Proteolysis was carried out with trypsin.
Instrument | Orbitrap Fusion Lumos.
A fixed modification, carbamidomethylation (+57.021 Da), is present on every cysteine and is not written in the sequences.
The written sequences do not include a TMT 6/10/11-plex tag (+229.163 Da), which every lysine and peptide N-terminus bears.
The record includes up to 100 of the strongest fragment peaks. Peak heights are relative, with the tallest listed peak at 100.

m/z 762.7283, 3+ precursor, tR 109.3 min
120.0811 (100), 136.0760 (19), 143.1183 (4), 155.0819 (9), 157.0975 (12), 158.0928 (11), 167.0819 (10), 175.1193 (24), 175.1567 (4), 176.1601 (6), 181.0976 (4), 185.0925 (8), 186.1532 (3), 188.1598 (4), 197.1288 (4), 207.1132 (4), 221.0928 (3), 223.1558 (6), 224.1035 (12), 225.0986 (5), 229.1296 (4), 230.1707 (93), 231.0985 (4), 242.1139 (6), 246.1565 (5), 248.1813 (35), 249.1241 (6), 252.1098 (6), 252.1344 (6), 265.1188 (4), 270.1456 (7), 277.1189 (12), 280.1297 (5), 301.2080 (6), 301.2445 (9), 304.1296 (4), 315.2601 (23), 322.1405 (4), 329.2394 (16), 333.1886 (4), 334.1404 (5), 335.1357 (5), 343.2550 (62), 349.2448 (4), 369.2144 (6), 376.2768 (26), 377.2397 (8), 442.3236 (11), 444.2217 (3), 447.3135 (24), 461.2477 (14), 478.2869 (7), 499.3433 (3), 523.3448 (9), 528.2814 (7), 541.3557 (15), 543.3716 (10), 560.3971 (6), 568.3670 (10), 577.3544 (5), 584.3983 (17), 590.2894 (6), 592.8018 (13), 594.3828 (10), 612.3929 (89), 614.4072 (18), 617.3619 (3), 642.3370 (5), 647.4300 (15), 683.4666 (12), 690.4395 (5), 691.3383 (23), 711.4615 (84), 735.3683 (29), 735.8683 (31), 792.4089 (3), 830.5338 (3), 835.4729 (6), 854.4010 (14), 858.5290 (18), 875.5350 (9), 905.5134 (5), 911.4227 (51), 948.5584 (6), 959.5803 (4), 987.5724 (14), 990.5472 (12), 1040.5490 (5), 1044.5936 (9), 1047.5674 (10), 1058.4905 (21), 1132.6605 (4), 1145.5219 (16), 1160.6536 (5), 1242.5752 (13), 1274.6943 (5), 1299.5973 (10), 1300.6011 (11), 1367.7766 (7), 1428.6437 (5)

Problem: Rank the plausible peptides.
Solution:
* LPTAVFEGPSFGYTEQSAR [99%]

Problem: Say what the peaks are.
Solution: F immonium 120.0811 | Y immonium 136.0760 | internal GP 155.0819 | internal PS-CO 157.0975 | y1-NH3 158.0928 | internal PS-H2O 167.0819 | y1 175.1193 | internal PS 185.0925 | internal GY 221.0928 | internal GPS-H2O 224.1035 | y2-NH3 229.1296 | whole tag 230.1707 | internal TE 231.0985 | internal GPS 242.1139 | y2 246.1565 | internal FE-CO 249.1241 | internal PTA-H2O 252.1344 | internal YT 265.1188 | internal PTA 270.1456 | internal FE 277.1189 | internal GYT-H2O 304.1296 | a1 315.2601 | internal GYT 322.1405 | y3 333.1886 | internal FEG 334.1404 | b1 343.2550 | internal PTAV 369.2144 | y4-NH3 444.2217 | y4 461.2477 | b3-H2O 523.3448 | b3 541.3557 | a4 584.3983 | y5 590.2894 | b4-H2O 594.3828 | b4 612.3929 | a5 683.4666 | y6 691.3383 | b5 711.4615 | a6 830.5338 | y7 854.4010 | b6 858.5290 | y8 911.4227 | a7 959.5803 | b7 987.5724 | b8 1044.5936 | y9 1058.4905 | y10 1145.5219 | y11 1242.5752 | y12 1299.5973 | y12 isotope 1300.6011 | y13 1428.6437

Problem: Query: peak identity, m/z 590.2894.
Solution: m/z 590.2894 represents y5, namely the last 5 residues (EQSAR), charge 1+.

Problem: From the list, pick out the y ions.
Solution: y1, y2, y3, y4, y5, y6, y7, y8, y9, y10, y11, y12 and y13.